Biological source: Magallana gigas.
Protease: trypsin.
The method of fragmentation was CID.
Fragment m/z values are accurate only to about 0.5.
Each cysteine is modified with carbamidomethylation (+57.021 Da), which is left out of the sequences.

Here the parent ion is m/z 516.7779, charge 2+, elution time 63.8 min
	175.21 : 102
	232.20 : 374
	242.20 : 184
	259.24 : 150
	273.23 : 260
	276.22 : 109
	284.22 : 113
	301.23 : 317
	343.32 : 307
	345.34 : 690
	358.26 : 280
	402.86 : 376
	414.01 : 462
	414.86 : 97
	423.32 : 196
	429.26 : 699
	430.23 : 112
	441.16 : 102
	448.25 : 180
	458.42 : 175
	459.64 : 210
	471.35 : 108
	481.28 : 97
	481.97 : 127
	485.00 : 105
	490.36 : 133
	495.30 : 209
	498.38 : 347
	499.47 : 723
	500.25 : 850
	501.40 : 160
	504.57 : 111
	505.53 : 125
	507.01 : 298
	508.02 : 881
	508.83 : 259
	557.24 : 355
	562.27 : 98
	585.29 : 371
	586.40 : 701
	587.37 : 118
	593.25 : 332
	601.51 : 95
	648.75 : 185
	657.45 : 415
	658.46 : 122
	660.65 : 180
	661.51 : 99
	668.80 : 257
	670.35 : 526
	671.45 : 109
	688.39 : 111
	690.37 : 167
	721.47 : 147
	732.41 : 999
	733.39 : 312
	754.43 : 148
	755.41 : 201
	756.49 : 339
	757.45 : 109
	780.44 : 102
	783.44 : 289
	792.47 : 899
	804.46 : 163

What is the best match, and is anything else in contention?
EM(+15.99)VAAGLLGR, probability 99%

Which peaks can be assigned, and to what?
precursor-H2O²⁺ 508.02
b5-H2O 500.25
y6 586.40
b4-H2O 429.26
y3 345.34
b7-H2O 670.35
y7 657.45
y2 232.20
b6-H2O 557.24
y8 756.49
b8-H2O 783.44
b3-H2O 358.26
y4 458.42
b5-H2O 13C 501.40
y7 13C 658.46
y6 13C 587.37
b4-H2O 13C 430.23
b7 688.39
y8 13C 757.45
b7-H2O 13C 671.45
y1 175.21

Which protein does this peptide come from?
Trifunctional enzyme subunit alpha, mitochondrial (CGI_10023439, K1QSX8), residues 1997 to 2006 (not unique: other genes encoding it, 4).